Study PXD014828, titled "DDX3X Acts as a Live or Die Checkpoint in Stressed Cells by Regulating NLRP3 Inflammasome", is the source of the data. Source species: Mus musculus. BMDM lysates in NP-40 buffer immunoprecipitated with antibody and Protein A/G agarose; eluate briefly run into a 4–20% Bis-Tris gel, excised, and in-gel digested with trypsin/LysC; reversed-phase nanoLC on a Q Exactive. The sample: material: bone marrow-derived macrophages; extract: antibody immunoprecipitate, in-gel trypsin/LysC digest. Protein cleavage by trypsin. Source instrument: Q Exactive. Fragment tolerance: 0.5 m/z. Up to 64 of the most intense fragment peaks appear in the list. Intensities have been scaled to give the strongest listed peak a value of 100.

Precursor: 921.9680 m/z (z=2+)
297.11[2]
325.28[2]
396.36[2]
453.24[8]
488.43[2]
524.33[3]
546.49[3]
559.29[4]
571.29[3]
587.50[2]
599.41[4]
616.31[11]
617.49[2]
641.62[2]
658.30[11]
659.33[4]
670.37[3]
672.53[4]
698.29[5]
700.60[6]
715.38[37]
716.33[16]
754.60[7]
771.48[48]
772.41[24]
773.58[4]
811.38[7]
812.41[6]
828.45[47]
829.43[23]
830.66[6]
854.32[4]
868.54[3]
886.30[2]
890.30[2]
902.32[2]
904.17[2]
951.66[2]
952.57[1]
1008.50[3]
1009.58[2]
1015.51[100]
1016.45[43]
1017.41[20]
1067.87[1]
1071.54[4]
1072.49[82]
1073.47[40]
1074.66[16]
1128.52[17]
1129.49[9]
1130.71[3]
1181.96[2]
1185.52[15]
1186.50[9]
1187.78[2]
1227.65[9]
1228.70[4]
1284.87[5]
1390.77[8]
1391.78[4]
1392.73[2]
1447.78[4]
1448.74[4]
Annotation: y4 524.33, y9 1015.51, y10 +L 1128.52, y11 +V 1227.65, y12 +Y 1390.77, b4 453.24, b5 +Y 616.31, b6 +V 715.38, b7 +L 828.45, b13 1448.74, b5-17 599.41, b6-17 698.29, b7-17 811.38, b5 13C 617.49, b6 13C 716.33, b7 13C 829.43, y9 13C 1016.45, y10 13C 1129.49, y11 13C 1228.70, y12 13C 1391.78
Candidate sequences:
- [Carbamidomethyl]-APQVYVLPPPAEEM[Oxidation]TK 45%
- APQVYVLPPPAE[Carbamidomethyl]EM[Oxidation]TK 15%
- something else 40%
Same sequence; the site is what is uncertain.